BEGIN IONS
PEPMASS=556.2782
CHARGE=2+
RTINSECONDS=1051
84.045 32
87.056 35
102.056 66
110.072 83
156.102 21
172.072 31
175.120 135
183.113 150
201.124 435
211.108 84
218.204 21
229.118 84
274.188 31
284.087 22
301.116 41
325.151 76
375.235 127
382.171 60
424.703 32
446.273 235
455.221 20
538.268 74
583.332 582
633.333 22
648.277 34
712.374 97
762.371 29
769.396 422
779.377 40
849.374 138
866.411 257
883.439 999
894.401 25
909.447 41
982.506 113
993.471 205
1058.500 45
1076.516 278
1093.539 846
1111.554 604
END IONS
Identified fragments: 175.120 (y1), 274.188 (y2), 375.235 (y3), 446.273 (y4), 583.332 (y5), 712.374 (y6), 769.396 (y7), 883.439 (y8), 982.506 (y9), 229.118 (b2), 866.411 (y8-NH3), 211.108 (b2-H2O), 325.151 (b3-H2O), 382.171 (b4-H2O), 648.277 (b6-H2O), 102.056 (a1), 201.124 (a2), 1111.554 (prec), 172.072 (int(NG)), 301.116 (int(NGE)), 84.045 (Imm-E-H2O), 87.056 (Imm-N), 110.072 (Imm-H)
Possible identities:
1) EVNGEHATVR - 99%
Modified residues: none | Precursor error: +0.1 ppm | Bond coverage: 9 of 9 | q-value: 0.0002 | Source protein: Tubulin-specific chaperone E (TBCE, Q15813) | Residues: 15-24 | Species: Homo sapiens | Order taken from the database: none

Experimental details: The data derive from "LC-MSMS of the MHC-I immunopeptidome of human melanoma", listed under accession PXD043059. Biological source: Homo sapiens. Which protease was used? None; the peptides were measured undigested. Mass spectrometer: orbitrap.